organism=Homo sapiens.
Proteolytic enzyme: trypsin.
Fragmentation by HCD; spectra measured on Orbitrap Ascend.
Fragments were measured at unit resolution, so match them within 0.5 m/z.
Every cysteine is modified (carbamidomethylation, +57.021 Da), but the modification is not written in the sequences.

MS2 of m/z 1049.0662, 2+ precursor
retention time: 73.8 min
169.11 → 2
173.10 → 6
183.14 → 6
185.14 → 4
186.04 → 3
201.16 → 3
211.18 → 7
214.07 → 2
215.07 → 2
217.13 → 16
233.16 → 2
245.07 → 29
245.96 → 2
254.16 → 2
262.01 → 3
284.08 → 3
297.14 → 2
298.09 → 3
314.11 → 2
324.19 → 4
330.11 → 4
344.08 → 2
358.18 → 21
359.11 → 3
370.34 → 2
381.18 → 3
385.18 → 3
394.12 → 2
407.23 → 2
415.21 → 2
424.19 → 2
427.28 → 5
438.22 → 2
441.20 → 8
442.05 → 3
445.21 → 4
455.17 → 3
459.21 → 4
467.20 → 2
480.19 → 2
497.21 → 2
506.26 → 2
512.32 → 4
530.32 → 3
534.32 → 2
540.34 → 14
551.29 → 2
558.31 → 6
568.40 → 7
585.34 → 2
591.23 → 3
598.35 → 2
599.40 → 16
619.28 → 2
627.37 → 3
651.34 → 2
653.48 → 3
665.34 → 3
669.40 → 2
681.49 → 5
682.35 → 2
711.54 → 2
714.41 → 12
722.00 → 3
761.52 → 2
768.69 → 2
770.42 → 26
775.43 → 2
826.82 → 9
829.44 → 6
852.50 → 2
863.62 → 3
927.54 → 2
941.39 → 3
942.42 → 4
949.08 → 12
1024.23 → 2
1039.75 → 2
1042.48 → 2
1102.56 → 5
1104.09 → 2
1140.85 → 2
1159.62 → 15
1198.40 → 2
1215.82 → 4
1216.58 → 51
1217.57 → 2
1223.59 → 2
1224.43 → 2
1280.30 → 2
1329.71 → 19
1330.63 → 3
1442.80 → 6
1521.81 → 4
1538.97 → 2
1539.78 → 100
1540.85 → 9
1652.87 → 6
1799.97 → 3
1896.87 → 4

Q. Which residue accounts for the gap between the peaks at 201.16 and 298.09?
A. The match is proline (P): gap 96.93, residue mass 97.05.

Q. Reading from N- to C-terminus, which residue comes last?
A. R, arginine.

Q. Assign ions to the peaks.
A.
ion	m/z
y1 +R(+10.01)	185.14
y3 +LS	385.18
y5 +TI	599.40
y6 +D	714.41
y7 +D	829.44
y8 +I	942.42
y9 +C	1102.56
y10 +G	1159.62
y11 +G	1216.58
y12 +L	1329.71
y12++	665.34
y13 +L	1442.80
y13++	722.00
y14 +P	1539.78
y14++	770.42
y15 +L	1652.87
y15++	826.82
y16 +F	1799.97
y17++ +P	949.08
b2 +TV	201.16
b3 +P	298.09
b4 +F	445.21
b5 +L	558.31
y2-H2O	254.16
y14-H2O	1521.81
b2-H2O	183.14
b4-H2O	427.28
b5-H2O	540.34
b8-H2O	863.62
a2	173.10
a5	530.32
a6	627.37
y11 iso1	1217.57
y12 iso1	1330.63
y14 iso1	1540.85

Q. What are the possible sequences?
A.
#1 TVPFLPLLGGCIDDTILSR(+10.01) (0.99)

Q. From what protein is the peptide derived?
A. Large ribosomal subunit protein uL10m (MRPL10, Q7Z7H8), residues 170 to 188.

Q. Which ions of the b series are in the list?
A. b2, b3, b4 and b5.

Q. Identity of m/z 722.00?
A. m/z 722.00 represents y13++, namely the last 13 residues (LLGGCIDDTILSR), charge 2+.